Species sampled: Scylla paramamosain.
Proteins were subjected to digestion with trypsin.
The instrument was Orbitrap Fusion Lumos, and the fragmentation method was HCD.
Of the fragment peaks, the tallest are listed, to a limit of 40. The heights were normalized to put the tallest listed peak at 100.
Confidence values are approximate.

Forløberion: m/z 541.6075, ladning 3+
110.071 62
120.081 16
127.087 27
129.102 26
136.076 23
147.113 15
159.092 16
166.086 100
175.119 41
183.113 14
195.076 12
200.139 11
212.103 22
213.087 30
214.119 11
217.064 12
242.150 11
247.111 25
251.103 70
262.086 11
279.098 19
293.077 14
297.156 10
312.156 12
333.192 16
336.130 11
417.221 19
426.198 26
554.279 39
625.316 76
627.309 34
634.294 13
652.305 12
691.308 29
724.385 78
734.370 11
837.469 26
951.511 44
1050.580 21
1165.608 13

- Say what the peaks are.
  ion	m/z
y1+ +R	175.119
y3+ +QN	417.221
y4+ +H	554.279
y5+ +A	625.316
y6+ +V	724.385
y7+ +I	837.469
y8+ +N	951.511
y9+ +V	1050.580
y10+ +D	1165.608
b2+ +VM[+15.9949]	247.111
b2-CH4SO+	183.113
b3-CH4SO+	297.156
int(NP)	212.103
int(PD)	213.087
int(VN)	214.119
int(M[+15.9949]N)	262.086
int(PDV)	312.156
int(NPDV)	426.198
H immonium	110.071

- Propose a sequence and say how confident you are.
    VM[+15.9949]NPDVNIVAHQNR: 0.99

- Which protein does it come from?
  Ubiquitin-activating enzyme E1 (O3P69_005129, A0AAW0UA17), residues 485 to 498.

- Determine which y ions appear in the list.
  y1, y3, y4, y5, y6, y7, y8, y9 and y10.

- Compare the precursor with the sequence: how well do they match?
  A theoretical m/z of 541.6071 puts the error at +0.7 ppm.